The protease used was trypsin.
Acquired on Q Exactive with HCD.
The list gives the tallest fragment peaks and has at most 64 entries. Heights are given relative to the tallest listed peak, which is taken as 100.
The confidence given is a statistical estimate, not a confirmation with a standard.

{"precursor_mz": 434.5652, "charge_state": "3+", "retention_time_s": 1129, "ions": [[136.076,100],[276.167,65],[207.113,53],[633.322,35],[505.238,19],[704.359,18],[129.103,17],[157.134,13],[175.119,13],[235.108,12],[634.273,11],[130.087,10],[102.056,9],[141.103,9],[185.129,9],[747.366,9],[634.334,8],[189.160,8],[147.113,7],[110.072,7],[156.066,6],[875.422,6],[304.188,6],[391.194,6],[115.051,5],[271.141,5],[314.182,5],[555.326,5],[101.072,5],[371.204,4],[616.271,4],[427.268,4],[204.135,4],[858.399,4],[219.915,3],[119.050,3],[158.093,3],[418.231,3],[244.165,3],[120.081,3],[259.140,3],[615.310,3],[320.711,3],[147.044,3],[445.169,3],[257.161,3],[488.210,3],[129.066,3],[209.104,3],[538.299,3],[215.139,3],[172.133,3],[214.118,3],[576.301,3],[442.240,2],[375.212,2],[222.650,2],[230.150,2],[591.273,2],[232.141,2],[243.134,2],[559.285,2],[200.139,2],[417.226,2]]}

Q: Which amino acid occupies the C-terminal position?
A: Arginine, written R.

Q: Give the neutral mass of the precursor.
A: It is 1300.674 Da, since (m/z − 1.00728) × 3 gives that value.

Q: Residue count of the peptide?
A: Residue count: 10.

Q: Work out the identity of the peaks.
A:
- Imm-Q, 101.072
- Imm-E, 102.056
- a2, 157.134
- y1-NH3, 158.093
- y1, 175.119
- b2, 185.129
- y2-NH3, 259.140
- y2, 276.167
- y3, 391.194
- b3, 427.268
- int(AK(+114.04)Q), 442.240
- y4-NH3, 488.210
- y4, 505.238
- b4-NH3, 538.299
- b4, 555.326
- y8(2+), 559.285
- y5-H2O, 616.271
- y6, 747.366
- y7-NH3, 858.399
- y7, 875.422

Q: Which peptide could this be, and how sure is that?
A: IAK(+114.04)QLENDTR
Assignment confidence: 99%

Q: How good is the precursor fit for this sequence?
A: The deviation from the calculated m/z of 434.5651 is +0.2 ppm.

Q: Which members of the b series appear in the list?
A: b2, b3 and b4.

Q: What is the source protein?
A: Retinoblastoma-associated protein (RB1, P06400), residues 263 to 272.

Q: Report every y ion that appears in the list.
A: y1, y2, y3, y4, y6, y7 and y8.